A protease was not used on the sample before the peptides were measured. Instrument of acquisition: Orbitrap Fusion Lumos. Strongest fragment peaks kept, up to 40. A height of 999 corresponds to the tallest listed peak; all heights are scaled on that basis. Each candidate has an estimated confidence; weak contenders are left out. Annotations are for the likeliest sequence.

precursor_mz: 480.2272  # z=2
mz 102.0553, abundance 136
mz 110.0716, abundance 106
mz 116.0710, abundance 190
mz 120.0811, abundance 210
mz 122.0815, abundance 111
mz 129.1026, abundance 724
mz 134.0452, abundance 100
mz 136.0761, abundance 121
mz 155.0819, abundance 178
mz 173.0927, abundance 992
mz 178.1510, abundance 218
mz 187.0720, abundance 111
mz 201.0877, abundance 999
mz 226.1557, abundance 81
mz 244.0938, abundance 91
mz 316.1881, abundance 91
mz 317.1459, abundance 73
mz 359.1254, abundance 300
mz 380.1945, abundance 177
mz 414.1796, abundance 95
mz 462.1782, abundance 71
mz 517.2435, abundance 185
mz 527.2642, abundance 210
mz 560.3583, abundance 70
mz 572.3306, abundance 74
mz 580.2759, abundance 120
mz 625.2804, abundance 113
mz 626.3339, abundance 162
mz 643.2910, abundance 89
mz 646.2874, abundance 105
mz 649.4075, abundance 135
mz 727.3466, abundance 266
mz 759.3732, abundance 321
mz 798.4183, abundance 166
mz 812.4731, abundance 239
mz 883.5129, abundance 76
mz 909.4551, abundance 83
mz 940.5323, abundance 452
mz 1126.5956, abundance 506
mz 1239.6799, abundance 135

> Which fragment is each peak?
134.0452 -> y1; 517.2435 -> y4; 646.2874 -> y5; 759.3732 -> y6; 380.1945 -> y6^2+; 201.0877 -> b2; 580.2759 -> b5; 727.3466 -> b6; 173.0927 -> a2; 414.1796 -> internal EHF; 527.2642 -> internal IEHF; 102.0553 -> imm. E; 110.0716 -> imm. H; 120.0811 -> imm. F

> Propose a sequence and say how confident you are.
- AEIEHFVD (confidence 0.99)